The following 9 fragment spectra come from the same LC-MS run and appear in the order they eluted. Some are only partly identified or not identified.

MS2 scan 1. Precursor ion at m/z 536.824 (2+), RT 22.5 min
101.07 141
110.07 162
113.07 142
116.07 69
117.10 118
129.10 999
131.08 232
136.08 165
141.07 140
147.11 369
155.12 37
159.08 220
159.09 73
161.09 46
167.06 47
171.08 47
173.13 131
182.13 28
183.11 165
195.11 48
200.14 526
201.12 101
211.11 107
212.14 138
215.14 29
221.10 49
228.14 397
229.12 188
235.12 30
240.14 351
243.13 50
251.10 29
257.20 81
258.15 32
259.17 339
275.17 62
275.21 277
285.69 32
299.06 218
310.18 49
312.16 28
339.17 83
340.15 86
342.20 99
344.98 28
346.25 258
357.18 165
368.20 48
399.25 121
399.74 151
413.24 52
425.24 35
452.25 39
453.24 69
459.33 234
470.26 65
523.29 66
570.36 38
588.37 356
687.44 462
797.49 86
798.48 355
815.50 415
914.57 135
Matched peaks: 147.11 (y1 +K) | 275.21 (y2 +K) | 346.25 (y3 +A) | 459.33 (y4 +I) | 588.37 (y5 +E) | 687.44 (y6 +V) | 815.50 (y7 +Q) | 914.57 (y8 +V) | 159.08 (b2 +GT) | 258.15 (b3 +V) | 129.10 (y1-H2O) | 257.20 (y2-H2O) | 570.36 (y5-H2O) | 285.69 (y5-H2O^2) | 797.49 (y7-H2O) | 798.48 (y7-NH3) | 399.25 (y7-H2O^2) | 399.74 (y7-NH3^2) | 141.07 (b2-H2O) | 240.14 (b3-H2O) | 368.20 (b4-H2O) | 131.08 (a2) | 173.13 (internal TV-CO) | 183.11 (internal TV-H2O) | 200.14 (internal AK) | 201.12 (internal TV) | 211.11 (internal VE-H2O) | 215.14 (internal EI-CO) | 228.14 (internal VQ) | 229.12 (internal VE) | 243.13 (internal EI) | 339.17 (internal QVE-H2O) | 342.20 (internal VEI) | 357.18 (internal QVE) | 413.24 (internal VEIA) | 470.26 (internal QVEI)
ID: GTVQVEIAKK
Match probability: 99%

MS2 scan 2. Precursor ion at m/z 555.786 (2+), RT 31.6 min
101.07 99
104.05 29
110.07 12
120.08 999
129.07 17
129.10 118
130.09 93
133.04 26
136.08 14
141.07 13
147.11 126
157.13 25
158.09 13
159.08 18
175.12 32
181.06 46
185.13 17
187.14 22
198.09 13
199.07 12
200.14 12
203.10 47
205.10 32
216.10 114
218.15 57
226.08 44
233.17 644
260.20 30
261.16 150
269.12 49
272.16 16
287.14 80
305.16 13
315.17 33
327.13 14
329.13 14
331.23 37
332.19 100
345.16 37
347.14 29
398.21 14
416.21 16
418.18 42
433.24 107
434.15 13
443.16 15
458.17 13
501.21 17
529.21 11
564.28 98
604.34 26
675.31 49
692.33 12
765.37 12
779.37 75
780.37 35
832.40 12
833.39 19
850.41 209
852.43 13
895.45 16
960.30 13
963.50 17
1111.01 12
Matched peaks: 147.11 (y1 +K) | 218.15 (y2 +A) | 433.24 (y4 +TN) | 564.28 (y5 +M) | 692.33 (y6 +Q) | 850.41 (y8 +AS) | 963.50 (y9 +I) | 261.16 (b2 +FI) | 332.19 (b3 +A) | 779.37 (b7) | 129.10 (y1-H2O) | 130.09 (y1-NH3) | 200.14 (y2-H2O) | 315.17 (y3-NH3) | 416.21 (y4-NH3) | 675.31 (y6-NH3) | 832.40 (y8-H2O) | 833.39 (y8-NH3) | 233.17 (a2) | 141.07 (internal AS-H2O) | 157.13 (internal IA-CO) | 159.08 (internal AS) | 185.13 (internal IA) | 198.09 (internal SQ-H2O) | 216.10 (internal SQ) | 269.12 (internal ASQ-H2O) | 287.14 (internal ASQ) | 329.13 (internal SQM-H2O) | 347.14 (internal SQM) | 418.18 (internal ASQM) | 104.05 (Imm-M) | 120.08 (Imm-F)
ID: FIASQMTNAK
Match probability: 99%

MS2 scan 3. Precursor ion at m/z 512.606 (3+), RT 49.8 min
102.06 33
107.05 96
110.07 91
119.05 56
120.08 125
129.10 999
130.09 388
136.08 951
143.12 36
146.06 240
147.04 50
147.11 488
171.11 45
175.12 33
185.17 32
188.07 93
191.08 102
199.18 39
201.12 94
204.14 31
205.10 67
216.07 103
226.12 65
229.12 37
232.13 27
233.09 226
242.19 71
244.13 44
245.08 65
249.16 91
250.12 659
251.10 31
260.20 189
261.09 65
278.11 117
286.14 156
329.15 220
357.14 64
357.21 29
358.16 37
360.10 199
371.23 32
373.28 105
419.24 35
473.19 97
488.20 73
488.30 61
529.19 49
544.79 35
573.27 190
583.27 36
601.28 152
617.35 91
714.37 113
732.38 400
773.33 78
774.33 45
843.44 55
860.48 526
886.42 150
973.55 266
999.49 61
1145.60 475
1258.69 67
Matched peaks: 147.11 (y1 +K) | 260.20 (y2 +L) | 373.28 (y3 +L) | 488.30 (y4 +D) | 617.35 (y5 +E) | 732.38 (y6 +D) | 860.48 (y7 +K) | 973.55 (y8 +I) | 544.79 (y9^2 +D) | 1145.60 (y10 +G) | 1258.69 (y11 +I) | 278.11 (b2 +NY) | 129.10 (y1-H2O) | 130.09 (y1-NH3) | 242.19 (y2-H2O) | 714.37 (y6-H2O) | 843.44 (y7-NH3) | 261.09 (b2-NH3) | 250.12 (a2) | 143.12 (internal IG-CO) | 171.11 (internal IG) | 201.12 (internal DI-CO) | 229.12 (internal DI) | 244.13 (internal KD) | 245.08 (internal DE) | 286.14 (internal IGD) | 357.21 (internal DIK) | 360.10 (internal DED) | 473.19 (internal DEDL) | 488.20 (internal KDED) | 102.06 (Imm-E) | 136.08 (Imm-Y)
ID: NYIGDIKDEDLLK
Match probability: 99%

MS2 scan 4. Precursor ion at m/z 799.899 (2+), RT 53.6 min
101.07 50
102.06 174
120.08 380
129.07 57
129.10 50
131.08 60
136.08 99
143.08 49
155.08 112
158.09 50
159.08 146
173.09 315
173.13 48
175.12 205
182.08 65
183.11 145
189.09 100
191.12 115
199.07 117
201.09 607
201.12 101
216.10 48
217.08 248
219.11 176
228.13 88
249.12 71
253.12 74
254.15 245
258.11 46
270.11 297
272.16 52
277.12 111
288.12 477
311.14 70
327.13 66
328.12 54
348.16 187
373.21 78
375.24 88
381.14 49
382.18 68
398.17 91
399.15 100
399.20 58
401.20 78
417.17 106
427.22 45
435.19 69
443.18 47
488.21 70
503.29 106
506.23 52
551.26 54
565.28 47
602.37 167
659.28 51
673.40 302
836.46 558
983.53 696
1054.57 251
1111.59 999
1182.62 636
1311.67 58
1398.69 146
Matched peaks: 175.12 (y1 +R) | 375.24 (y3 +SL) | 503.29 (y4 +Q) | 602.37 (y5 +V) | 673.40 (y6 +A) | 836.46 (y7 +Y) | 983.53 (y8 +F) | 1054.57 (y9 +A) | 1111.59 (y10 +G) | 1182.62 (y11 +A) | 1311.67 (y12 +E) | 1398.69 (y13 +S) | 201.09 (b2 +AE) | 288.12 (b3 +S) | 158.09 (y1-NH3) | 270.11 (b3-H2O) | 399.15 (b4-H2O) | 173.09 (a2) | 129.07 (internal AG) | 173.13 (internal SL-CO) | 183.11 (internal SL-H2O) | 189.09 (internal ES-CO) | 191.12 (internal AF-CO) | 199.07 (internal ES-H2O) | 201.12 (internal SL) | 216.10 (internal QS) | 217.08 (internal ES) | 219.11 (internal AF) | 228.13 (internal VQ) | 258.11 (internal EAG) | 311.14 (internal FY) | 382.18 (internal AFY) | 101.07 (Imm-Q) | 102.06 (Imm-E) | 120.08 (Imm-F) | 136.08 (Imm-Y)
ID: AESEAGAFYAVQSLR
Match probability: 99%

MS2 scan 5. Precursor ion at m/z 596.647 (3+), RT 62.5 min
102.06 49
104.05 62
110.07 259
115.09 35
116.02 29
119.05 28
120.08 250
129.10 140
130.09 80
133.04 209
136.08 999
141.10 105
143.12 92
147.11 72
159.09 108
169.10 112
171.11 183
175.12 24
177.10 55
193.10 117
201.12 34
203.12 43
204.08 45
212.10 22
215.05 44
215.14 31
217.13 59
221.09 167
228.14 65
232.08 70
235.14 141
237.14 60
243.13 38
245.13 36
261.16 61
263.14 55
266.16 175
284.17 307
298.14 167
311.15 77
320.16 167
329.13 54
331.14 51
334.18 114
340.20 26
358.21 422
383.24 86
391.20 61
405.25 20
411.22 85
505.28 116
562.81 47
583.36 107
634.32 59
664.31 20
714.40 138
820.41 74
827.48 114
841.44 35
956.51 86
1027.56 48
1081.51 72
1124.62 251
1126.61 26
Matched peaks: 147.11 (y1 +K) | 284.17 (y2 +H) | 383.24 (y3 +V) | 583.36 (y5 +SL) | 714.40 (y6 +M) | 827.48 (y7 +L) | 956.51 (y8 +E) | 1027.56 (y9 +A) | 1124.62 (y10 +P) | 562.81 (y10^2) | 171.11 (b2 +IG) | 334.18 (b3 +Y) | 664.31 (b6 +VAC[+57.0215]) | 129.10 (y1-H2O) | 130.09 (y1-NH3) | 266.16 (y2-H2O) | 505.28 (y9-H2O^2) | 634.32 (y11-NH3^2) | 143.12 (a2) | 141.10 (internal PA-CO) | 169.10 (internal PA) | 193.10 (internal GY-CO) | 201.12 (internal SL) | 204.08 (internal AC[+57.0215]-CO) | 215.14 (internal EL-CO) | 221.09 (internal GY) | 232.08 (internal AC[+57.0215]) | 235.14 (internal YV-CO) | 237.14 (internal VH) | 243.13 (internal EL) | 245.13 (internal LM) | 263.14 (internal YV) | 298.14 (internal PAE) | 320.16 (internal GYV) | 329.13 (internal AC[+57.0215]P) | 331.14 (internal VAC[+57.0215]) | 391.20 (internal GYVA) | 411.22 (internal PAEL) | 102.06 (Imm-E) | 104.05 (Imm-M) | 110.07 (Imm-H) | 133.04 (Imm-C(cam)) | 136.08 (Imm-Y)
ID: IGYVAC[+57.0215]PAELMSLVHK
Match probability: 99%

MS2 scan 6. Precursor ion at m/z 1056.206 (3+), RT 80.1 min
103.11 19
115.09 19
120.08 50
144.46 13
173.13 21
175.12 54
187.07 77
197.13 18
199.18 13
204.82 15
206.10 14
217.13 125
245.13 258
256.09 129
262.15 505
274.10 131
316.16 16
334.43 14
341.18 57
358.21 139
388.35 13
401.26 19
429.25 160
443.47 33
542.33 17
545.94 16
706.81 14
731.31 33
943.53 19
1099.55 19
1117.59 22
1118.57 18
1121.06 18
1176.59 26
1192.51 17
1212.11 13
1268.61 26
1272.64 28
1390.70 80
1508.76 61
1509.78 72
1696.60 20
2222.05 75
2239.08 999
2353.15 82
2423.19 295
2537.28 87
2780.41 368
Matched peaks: 175.12 (y1 +R) | 262.15 (y2 +S) | 943.53 (y9) | 2239.08 (y20) | 1176.59 (y21^2 +I) | 2423.19 (y22 +A) | 1212.11 (y22^2) | 2780.41 (y25 +PFI) | 1390.70 (y25^2) | 187.07 (b2 +AD) | 274.10 (b3 +S) | 2222.05 (y20-NH3) | 256.09 (b3-H2O) | 197.13 (internal PV) | 217.13 (internal PF-CO) | 245.13 (internal PF) | 358.21 (internal LPF) | 429.25 (internal PFIA) | 731.31 (internal PTTC[+57.0215]RD) | 120.08 (Imm-F)
ID: ADSLPFIAIPTTC[+57.0215]RDPFSFSGLSPVLDSR
Match probability: 90%

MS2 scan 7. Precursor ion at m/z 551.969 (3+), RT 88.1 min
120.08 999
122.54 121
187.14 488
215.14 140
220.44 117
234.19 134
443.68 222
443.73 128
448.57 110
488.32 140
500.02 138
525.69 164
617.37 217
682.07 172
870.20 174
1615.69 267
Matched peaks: 488.32 (y4) | 617.37 (y5 +E) | 215.14 (b2 +TL) | 187.14 (a2) | 120.08 (Imm-F)
ID: TLAEFLFGSAESLIR
Match probability: 60%

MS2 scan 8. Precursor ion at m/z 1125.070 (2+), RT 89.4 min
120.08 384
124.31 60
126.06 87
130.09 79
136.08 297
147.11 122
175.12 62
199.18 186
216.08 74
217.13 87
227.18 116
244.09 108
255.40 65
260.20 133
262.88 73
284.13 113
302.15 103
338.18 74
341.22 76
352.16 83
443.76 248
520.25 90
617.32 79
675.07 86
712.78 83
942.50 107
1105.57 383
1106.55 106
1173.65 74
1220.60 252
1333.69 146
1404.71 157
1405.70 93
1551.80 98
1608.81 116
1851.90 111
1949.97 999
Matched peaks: 175.12 (y1 +R) | 338.18 (y2 +Y) | 942.50 (y8) | 1105.57 (y9 +Y) | 1220.60 (y10 +D) | 1333.69 (y11 +I) | 1404.71 (y12 +A) | 1551.80 (y13 +F) | 1608.81 (y14 +G) | 1949.97 (y17 +PPF) | 302.15 (internal PFG) | 520.25 (internal PFGFA) | 120.08 (Imm-F) | 136.08 (Imm-Y)
ID: ADIPPFGFAIDYLTYGGIYR
Match probability: 99%

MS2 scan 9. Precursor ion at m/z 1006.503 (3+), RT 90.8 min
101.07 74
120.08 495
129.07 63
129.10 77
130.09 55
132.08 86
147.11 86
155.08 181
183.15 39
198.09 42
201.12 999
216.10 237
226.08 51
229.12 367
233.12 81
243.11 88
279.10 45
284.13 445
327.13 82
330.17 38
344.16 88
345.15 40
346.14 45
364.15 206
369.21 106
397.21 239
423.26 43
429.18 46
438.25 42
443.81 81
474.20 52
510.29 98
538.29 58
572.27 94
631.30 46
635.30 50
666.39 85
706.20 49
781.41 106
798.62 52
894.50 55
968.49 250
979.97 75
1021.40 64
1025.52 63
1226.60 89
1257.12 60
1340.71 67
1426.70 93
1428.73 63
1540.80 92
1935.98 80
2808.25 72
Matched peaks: 147.11 (y1 +K) | 423.26 (y3 +YI) | 538.29 (y4 +D) | 666.39 (y5 +K) | 781.41 (y6 +D) | 894.50 (y7 +I) | 1025.52 (y8 +M) | 1226.60 (y10 +SN) | 1426.70 (y12 +SL) | 1935.98 (y17) | 968.49 (y17^2) | 229.12 (b2 +DI) | 330.17 (b3 +T) | 572.27 (b5 +NQ) | 129.10 (y1-H2O) | 130.09 (y1-NH3) | 201.12 (a2) | 155.08 (internal PG) | 198.09 (internal TN-H2O) | 216.10 (internal TN) | 243.11 (internal NQ) | 279.10 (internal DY) | 284.13 (internal PGE) | 344.16 (internal TNQ) | 346.14 (internal FTD-H2O) | 364.15 (internal FTD) | 397.21 (internal PGEI) | 474.20 (internal NMID) | 510.29 (internal PGEIL) | 101.07 (Imm-Q) | 120.08 (Imm-F)
ID: DITNQFTDFPGEILSLSNMIDKDYIK
Match probability: 99%

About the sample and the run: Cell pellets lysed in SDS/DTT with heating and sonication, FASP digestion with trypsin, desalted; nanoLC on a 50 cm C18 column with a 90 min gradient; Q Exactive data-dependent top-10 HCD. Recorded for this sample: material: cell pellet. The digestion used trypsin. Instrument | Q Exactive.